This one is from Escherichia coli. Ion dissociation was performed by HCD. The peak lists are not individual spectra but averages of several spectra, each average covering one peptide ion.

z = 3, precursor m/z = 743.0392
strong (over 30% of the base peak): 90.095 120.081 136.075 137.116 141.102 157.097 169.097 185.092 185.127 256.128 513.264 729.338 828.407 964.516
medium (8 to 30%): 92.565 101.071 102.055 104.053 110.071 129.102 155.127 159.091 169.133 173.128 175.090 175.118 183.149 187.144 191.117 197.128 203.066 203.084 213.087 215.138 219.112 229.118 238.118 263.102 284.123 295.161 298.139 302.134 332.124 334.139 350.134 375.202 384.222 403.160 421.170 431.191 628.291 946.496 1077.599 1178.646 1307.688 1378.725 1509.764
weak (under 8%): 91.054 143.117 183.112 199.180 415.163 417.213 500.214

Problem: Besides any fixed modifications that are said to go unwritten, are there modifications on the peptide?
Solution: Yes, record a heavy SILAC label on K13 and a heavy SILAC label on R20.

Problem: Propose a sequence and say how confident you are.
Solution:
- SPAFDSIMAETLK[Label:13C(6)15N(2)]VTDEAQR[Label:13C(6)15N(4)] | 99%

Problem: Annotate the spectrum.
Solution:
* 101.071 = imm. Q
* 102.055 = imm. E
* 104.053 = imm. M
* 120.081 = imm. F
* 141.102 = PA-CO internal
* 157.097 = y2++
* 169.097 = PA internal
* 175.090 = MA-CO internal
* 185.092 = b2
* 185.127 = y1
* 187.144 = TL-CO internal
* 191.117 = AF-CO internal
* 197.128 = TL-H2O internal
* 203.066 = DS internal
* 203.084 = MA internal
* 215.138 = TL internal
* 219.112 = AF internal
* 238.118 = b3-H2O
* 256.128 = b3
* 263.102 = FD internal
* 284.123 = AET-H2O internal
* 302.134 = AET internal
* 332.124 = MAE internal
* 334.139 = AFD internal
* 350.134 = FDS internal
* 384.222 = y3
* 421.170 = AFDS internal
* 431.191 = PAFD internal
* 500.214 = b5-H2O
* 513.264 = y4
* 628.291 = y5
* 729.338 = y6
* 828.407 = y7
* 946.496 = y8-H2O
* 964.516 = y8
* 1077.599 = y9
* 1178.646 = y10
* 1307.688 = y11
* 1378.725 = y12
* 1509.764 = y13